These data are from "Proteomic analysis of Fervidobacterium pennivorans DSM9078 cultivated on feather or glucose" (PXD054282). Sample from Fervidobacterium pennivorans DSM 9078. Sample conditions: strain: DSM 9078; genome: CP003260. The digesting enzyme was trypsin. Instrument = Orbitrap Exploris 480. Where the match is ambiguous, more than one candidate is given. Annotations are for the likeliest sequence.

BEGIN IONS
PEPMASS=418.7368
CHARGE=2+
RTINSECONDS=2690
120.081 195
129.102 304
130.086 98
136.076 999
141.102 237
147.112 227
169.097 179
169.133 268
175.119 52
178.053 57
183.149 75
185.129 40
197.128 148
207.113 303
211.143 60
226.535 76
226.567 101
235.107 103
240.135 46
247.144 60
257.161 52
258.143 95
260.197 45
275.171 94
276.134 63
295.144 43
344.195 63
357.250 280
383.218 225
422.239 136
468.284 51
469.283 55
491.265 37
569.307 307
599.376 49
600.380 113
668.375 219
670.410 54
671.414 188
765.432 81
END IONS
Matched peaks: 569.307 y4, 129.102 y1-H2O, 141.102 a2, 147.112 y1, 383.218 y6 2+, 668.375 y5, 120.081 imm. F, 169.097 b2, 422.239 y3, 130.086 y1-NH3, 258.143 y2-NH3, 275.171 y2, 765.432 y6, 344.195 int PVF, 257.161 y2-H2O, 491.265 int PVFF
Proposed sequence: APVFFQK
Estimated confidence: 99%
Chemical formula: C42H61N9O9; Theoretical neutral mass: 835.4592 Da; Cleavages seen: 6 of 6; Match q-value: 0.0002